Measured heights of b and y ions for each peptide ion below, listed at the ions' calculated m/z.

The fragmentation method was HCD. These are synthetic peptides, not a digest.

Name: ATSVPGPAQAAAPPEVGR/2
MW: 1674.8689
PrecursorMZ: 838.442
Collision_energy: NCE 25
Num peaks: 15
232.140 2 y2
260.124 2 b3
359.193 3 b4
582.312 1 y12 2+
654.357 18 y6
659.349 100 y14 2+
708.883 4 y15 2+
725.394 3 y7
796.431 3 y8
867.468 3 y9
995.527 2 y10
1022.527 3 b12
1163.617 2 y12
1220.638 2 y13
1317.691 26 y14

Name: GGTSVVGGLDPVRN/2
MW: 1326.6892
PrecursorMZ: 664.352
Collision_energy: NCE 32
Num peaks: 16
115.050 1 b2
133.061 2 y1
216.098 10 b3
289.162 6 y2
303.130 8 b4
402.198 17 b5
463.756 2 y9 2+
485.283 98 y4
501.267 4 b6
600.310 13 y5
713.394 8 y6
770.416 21 y7
827.437 100 y8
926.505 83 y9
1025.574 10 y10
1112.606 4 y11

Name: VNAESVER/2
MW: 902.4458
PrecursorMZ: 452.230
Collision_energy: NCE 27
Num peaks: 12
175.119 7 y1
214.119 47 b2
285.156 12 b3
304.162 6 y2
345.674 1 y6 2+
402.696 5 y7 2+
403.230 9 y3
414.198 2 b4
490.262 71 y4
619.305 37 y5
690.342 100 y6
804.385 41 y7

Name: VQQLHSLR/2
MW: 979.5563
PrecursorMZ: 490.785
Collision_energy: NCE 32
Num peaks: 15
175.119 12 y1
228.134 40 b2
256.651 4 y4 2+
288.203 4 y2
313.193 2 y5 2+
356.193 21 b3
375.235 26 y3
377.222 6 y6 2+
441.251 17 y7 2+
469.277 4 b4
512.294 50 y4
606.336 4 b5
625.378 43 y5
753.437 100 y6
881.495 9 y7